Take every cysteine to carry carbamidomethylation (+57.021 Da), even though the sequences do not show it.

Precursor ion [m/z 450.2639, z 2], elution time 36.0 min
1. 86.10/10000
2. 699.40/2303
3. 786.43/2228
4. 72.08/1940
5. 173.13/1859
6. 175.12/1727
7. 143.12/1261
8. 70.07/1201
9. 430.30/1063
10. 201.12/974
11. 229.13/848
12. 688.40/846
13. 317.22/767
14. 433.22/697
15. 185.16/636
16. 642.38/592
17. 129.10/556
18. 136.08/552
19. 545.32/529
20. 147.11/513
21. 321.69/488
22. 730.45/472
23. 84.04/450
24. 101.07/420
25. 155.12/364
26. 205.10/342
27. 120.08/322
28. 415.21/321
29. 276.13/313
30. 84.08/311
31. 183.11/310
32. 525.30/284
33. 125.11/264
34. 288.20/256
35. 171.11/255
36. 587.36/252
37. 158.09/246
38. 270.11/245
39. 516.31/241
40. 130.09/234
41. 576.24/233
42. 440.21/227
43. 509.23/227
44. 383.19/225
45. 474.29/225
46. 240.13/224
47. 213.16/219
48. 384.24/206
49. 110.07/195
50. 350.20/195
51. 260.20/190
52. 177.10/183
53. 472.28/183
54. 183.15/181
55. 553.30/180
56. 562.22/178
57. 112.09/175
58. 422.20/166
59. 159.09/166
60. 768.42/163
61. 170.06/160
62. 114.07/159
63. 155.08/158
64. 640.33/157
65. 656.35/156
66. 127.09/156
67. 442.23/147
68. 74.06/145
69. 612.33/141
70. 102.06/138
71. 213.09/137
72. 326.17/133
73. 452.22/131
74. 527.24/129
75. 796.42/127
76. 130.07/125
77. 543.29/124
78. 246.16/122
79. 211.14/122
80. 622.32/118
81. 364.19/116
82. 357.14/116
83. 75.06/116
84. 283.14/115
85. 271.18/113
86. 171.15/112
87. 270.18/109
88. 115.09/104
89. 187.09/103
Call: LSGPDLGIK
Conf.: near certain
Elemental formula: C40H70N10O13
Calculated monoisotopic mass: 898.5124 Da
Precursor mass error: +1.0 ppm
Bond coverage: 8 of 8
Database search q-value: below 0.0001
Species: Amycolatopsis mediterranei
Neutral mass: 898.513 Da
Peak identities: 147.11 -> y1, 260.20 -> y2, 317.22 -> y3, 430.30 -> y4, 545.32 -> y5, 642.38 -> y6, 321.69 -> y6^2+, 699.40 -> y7, 350.20 -> y7^2+, 786.43 -> y8, 201.12 -> b2, 640.33 -> b7, 129.10 -> y1-H2O, 130.09 -> y1-NH3, 768.42 -> y8-H2O, 183.11 -> b2-H2O, 240.13 -> b3-H2O, 452.22 -> b5-H2O, 622.32 -> b7-H2O, 173.13 -> a2, 612.33 -> a7, 127.09 -> internal GP-CO, 143.12 -> internal LG-CO, 155.08 -> internal GP, 171.11 -> internal LG, 213.09 -> internal PD, 270.11 -> internal GPD, 326.17 -> internal PDL, 357.14 -> internal SGPD, 383.19 -> internal GPDL, 70.07 -> P immonium, 84.08 -> K-NH3 immonium, 86.10 -> L/I immonium

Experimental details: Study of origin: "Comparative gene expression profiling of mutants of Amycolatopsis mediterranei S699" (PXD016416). The sample was taken from Amycolatopsis mediterranei S699. Digestion: trypsin. Spectrometer: Q Exactive.